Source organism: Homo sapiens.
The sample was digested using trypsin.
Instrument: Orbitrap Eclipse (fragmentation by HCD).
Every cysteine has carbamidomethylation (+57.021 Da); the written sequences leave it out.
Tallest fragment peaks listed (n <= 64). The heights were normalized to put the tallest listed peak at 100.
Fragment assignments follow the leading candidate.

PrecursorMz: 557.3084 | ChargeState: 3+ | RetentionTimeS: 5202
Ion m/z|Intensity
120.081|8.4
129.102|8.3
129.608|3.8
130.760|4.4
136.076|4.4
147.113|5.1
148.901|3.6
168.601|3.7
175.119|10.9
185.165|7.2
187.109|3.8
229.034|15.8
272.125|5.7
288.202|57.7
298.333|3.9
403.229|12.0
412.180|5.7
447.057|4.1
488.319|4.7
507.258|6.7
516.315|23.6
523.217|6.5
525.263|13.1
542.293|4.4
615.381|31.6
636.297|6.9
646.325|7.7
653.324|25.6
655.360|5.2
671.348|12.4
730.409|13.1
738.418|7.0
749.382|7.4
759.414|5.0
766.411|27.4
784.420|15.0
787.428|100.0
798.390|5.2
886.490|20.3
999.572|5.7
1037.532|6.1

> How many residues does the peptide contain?
15 residues.

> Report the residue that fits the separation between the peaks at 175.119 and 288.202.
The separation is 113.083, consistent with leucine or isoleucine (L/I) at residue mass 113.084.

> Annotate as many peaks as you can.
{"175.119": "y_1", "288.202": "y_2", "403.229": "y_3", "516.315": "y_4", "615.381": "y_5", "730.409": "y_6", "787.428": "y_7", "886.490": "y_8", "999.572": "y_9", "784.420": "b_7", "412.180": "b_4-H2O", "525.263": "b_5-H2O", "653.324": "b_6-H2O", "766.411": "b_7-H2O", "1037.532": "b_10-H2O", "272.125": "int. VGD"}

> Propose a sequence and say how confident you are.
{"EDGKLQLVGDVIDLR": "secure, 99%"}